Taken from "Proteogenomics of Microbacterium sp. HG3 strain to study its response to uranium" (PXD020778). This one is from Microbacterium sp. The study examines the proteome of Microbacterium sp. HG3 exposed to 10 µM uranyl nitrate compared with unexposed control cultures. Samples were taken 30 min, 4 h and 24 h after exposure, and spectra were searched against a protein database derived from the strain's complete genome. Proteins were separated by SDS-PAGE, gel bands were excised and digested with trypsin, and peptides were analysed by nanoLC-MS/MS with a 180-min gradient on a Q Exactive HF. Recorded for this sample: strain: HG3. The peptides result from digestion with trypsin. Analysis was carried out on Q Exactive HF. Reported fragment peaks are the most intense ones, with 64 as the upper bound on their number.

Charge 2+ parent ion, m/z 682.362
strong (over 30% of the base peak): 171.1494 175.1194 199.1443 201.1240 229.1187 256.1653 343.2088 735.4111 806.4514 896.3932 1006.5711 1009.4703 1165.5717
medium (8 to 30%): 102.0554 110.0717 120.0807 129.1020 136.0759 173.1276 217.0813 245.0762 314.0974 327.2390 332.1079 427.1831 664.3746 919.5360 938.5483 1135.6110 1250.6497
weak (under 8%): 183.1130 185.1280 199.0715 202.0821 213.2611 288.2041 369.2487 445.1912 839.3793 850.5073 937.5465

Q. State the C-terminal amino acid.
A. That is arginine (R).

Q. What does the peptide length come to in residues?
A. Its length is 12 residues.

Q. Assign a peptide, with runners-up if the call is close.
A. LDESLAANYVIR
Match probability: 99%
Alternative assignments: none

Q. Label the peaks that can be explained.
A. y1 at 175.1194; y2 at 288.2041; y5 at 664.3746; y6 at 735.4111; y7 at 806.4514; y8 at 919.5360; y9 at 1006.5711; y10 at 1135.6110; y11 at 1250.6497; b2 at 229.1187; b4 at 445.1912; b4-H2O at 427.1831; a2 at 201.1240; LA internal at 185.1280; ES-H2O internal at 199.0715; ES internal at 217.0813; DE internal at 245.0762; LAA internal at 256.1653; DES-H2O internal at 314.0974; DES internal at 332.1079; Imm-E at 102.0554; Imm-Y at 136.0759